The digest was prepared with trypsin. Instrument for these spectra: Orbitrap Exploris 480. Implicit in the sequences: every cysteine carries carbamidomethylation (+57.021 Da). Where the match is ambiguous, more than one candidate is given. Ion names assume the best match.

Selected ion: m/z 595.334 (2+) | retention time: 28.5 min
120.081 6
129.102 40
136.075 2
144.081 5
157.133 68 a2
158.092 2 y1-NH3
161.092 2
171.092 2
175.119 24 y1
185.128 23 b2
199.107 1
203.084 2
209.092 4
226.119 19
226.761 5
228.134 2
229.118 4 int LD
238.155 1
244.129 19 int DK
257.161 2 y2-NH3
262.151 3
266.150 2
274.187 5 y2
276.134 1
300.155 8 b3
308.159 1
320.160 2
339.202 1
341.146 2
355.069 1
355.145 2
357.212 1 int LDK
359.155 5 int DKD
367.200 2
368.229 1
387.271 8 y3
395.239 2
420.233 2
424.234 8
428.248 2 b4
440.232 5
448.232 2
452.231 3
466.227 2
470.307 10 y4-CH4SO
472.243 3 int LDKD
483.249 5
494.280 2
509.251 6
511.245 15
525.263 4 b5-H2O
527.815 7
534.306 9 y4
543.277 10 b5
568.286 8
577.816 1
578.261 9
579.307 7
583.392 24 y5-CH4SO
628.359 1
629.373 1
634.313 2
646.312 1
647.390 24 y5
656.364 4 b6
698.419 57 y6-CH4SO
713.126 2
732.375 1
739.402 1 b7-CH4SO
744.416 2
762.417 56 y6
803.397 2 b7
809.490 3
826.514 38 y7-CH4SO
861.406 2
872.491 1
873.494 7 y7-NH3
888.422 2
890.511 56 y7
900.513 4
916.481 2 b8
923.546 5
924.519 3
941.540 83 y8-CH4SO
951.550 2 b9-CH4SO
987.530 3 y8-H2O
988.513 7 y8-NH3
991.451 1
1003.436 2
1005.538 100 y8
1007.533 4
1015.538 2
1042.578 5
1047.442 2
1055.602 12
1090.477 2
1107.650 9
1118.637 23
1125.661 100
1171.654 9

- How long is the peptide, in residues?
  10 residues long.

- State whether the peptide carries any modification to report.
  Yes, list oxidation on M7.

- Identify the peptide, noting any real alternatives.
  ALDKDLM(ox)LVR (0.99)

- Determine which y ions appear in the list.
  y1, y2, y3, y4, y5, y6, y7 and y8.

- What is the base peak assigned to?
  For m/z 1005.538, the assignment is y8: the last 8 residues (DKDLMLVR), charge 1+.

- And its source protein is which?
  BATXSVSP12 (A0A1L8D658, Bothrops atrox), residues 106 to 115; the same sequence is also encoded elsewhere (other genes: 1).

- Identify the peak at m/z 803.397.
  The peak at m/z 803.397 comes from b7, that is, the first 7 residues (ALDKDLM), charge 1+.